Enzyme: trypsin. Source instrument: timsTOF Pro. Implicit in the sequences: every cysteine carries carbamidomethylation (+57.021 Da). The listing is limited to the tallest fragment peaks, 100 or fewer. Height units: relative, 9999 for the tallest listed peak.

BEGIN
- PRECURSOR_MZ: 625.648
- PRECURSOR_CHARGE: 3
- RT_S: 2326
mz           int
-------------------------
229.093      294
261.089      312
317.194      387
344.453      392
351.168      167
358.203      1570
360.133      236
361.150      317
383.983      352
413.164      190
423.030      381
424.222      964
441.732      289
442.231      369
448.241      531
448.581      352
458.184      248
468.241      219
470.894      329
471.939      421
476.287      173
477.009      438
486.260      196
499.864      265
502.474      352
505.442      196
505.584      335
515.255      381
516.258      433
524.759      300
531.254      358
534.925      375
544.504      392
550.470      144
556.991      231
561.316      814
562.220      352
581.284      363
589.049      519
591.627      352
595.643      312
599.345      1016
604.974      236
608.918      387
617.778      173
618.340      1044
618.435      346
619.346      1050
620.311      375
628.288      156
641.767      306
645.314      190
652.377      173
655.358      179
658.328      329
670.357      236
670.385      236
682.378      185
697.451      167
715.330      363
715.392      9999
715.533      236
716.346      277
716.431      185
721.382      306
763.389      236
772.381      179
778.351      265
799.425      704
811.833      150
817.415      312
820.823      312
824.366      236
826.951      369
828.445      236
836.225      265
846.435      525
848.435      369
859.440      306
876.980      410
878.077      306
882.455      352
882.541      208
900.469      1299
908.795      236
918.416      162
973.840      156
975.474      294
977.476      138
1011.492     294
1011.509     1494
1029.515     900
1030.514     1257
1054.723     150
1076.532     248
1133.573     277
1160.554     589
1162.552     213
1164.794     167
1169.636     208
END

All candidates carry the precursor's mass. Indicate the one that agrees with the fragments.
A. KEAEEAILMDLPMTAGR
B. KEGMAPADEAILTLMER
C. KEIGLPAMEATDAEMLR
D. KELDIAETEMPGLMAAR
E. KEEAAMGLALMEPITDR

Answer: D
Totals of matched b and y ions: 0 for A, 0 for B, 0 for C, 17 for D and 0 for E.

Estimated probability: 0.99
Assigned peaks: 317.194 y3, 358.203 y7^2, 441.732 b8-H2O^2, 442.231 b8-NH3^2, 448.241 y4, 468.241 b4-H2O, 486.260 b4, 515.255 b9^2, 561.316 y5, 599.345 b5, 618.340 y6, 620.311 b11-H2O^2, 652.377 b6-H2O, 670.385 b6, 715.392 y7, 799.425 b7, 846.435 y8, 882.455 b8-H2O, 900.469 b8, 975.474 y9, 1011.492 b9-H2O, 1029.515 b9, 1076.532 y10, 1160.554 b10